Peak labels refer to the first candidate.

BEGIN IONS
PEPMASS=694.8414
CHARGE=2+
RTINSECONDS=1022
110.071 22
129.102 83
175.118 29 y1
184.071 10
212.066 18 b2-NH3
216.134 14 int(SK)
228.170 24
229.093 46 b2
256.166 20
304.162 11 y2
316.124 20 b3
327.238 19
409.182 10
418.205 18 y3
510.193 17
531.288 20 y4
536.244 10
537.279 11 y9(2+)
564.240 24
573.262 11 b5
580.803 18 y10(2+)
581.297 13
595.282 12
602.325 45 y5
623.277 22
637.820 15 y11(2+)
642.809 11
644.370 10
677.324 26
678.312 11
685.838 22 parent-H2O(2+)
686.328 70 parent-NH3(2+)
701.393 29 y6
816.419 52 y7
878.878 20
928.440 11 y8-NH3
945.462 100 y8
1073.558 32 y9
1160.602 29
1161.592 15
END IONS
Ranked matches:
  NNSKEDVALNER: 99%
Calculated mass: 1387.6692 Da | Precursor error: -0.7 ppm | Explained intensity: 59% | Bond coverage: 11 of 11 | Order taken from the database: none

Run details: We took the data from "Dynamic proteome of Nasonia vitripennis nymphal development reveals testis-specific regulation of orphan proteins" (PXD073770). Organism of origin: Nasonia vitripennis. The digest was prepared with trypsin. Note that the instrument was Q Exactive HF.